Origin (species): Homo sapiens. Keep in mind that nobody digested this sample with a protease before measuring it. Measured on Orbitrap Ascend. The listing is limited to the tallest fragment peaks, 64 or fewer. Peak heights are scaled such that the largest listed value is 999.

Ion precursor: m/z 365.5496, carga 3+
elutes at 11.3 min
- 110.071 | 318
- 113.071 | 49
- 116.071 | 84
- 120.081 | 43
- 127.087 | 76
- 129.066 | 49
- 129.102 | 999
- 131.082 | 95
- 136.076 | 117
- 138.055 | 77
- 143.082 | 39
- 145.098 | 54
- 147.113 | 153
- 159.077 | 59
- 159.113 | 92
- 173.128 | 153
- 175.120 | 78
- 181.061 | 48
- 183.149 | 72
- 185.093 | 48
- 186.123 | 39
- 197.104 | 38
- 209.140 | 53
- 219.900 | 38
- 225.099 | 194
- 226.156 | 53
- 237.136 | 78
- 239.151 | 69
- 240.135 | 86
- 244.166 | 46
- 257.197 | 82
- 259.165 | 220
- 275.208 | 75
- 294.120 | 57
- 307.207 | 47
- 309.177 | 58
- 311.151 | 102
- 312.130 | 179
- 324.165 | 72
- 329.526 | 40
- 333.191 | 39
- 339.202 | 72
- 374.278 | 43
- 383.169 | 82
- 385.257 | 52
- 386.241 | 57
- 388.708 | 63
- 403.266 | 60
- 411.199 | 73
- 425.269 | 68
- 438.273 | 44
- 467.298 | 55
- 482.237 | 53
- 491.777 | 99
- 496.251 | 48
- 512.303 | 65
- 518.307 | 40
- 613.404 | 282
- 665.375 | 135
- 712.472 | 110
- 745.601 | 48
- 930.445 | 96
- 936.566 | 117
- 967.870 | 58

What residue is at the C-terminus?
Lysine, written K.

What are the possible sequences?
ASSHVPIQKK (secure)

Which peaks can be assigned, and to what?
129.102: y1-H2O, 110.071: imm(H), 613.404: y5, 312.130: internal-SSH, 147.113: y1, 936.566: y8, 712.472: y6, 131.082: a2, 257.197: y2-H2O, 383.169: b4, 275.208: y2, 411.199: internal-SSHV, 339.202: internal-PIQ, 324.165: internal-SHV, 425.269: y7^2, 512.303: y9^2, 403.266: y3, 159.077: b2, 386.241: y3-NH3, 294.120: internal-SSH-H2O, 467.298: internal-PIQK, 482.237: b5, 385.257: y3-H2O, 307.207: y5^2, 438.273: internal-VPIQ